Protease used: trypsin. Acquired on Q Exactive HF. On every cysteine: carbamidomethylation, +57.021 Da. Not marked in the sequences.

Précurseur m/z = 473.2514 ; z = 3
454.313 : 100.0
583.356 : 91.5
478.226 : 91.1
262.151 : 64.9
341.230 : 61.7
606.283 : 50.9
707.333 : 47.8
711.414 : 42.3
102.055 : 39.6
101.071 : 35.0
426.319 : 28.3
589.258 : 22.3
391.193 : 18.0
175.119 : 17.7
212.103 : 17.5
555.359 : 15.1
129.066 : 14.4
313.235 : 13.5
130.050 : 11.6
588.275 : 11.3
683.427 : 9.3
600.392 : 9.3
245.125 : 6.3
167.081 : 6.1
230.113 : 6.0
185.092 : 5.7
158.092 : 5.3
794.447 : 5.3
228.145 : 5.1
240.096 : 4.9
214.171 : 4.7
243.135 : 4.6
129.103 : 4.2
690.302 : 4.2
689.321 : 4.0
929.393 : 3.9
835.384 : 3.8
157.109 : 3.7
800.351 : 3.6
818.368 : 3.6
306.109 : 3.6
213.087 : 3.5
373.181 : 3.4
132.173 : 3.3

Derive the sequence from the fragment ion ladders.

The precursor ion at m/z 473.2514 carries charge 3+, so its neutral mass is 1416.732 Da.

Series: y; read from: C-terminus; start: water plus a proton (19.018):
y1 175.119: +156.101 = R
y2 262.151: +87.032 = S
y3 391.193: +129.042 = E
y4 478.226: +87.033 = S
y5 606.283: +128.057 = Q
y6 707.333: +101.050 = T
y7 835.384: +128.051 = Q
Between the last y ion and the whole peptide (MH+): 582.36 = a stretch of undetermined residues

b fragments, read from the N-terminus, starting with one proton (1.007):
b2 228.145: +227.138 = possibly A + R, or L/I + N, or Q + V
b3 341.230: +113.085 = L/I
b4 454.313: +113.083 = L/I
b5 583.356: +129.043 = E
b6 711.414: +128.058 = Q

Putting the steps together: [227.138]LLEQTQSESR. This is not a full sequence. L is written for L/I.

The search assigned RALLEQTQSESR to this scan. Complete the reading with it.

- RA: calculated 227.138, observed 227.138
The whole peptide comes to 1416.732 Da, against 1416.732 measured.

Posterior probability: 0.99
Peak annotations: 101.07 immonium Q, 102.06 immonium E, 157.11 y1-18, 158.09 y1-17, 175.12 y1, 212.10 internal QT-18, 228.15 b2, 230.11 internal QT, 243.14 internal LE, 245.13 y2-17, 262.15 y2, 313.24 a3, 341.23 b3, 373.18 y3-18, 391.19 y3, 426.32 a4, 454.31 b4, 478.23 y4, 555.36 a5, 583.36 b5, 588.28 y5-18, 589.26 y5-17, 606.28 y5, 689.32 y6-18, 690.30 y6-17, 707.33 y6, 711.41 b6, 794.45 b7-18, 818.37 y7-17, 835.38 y7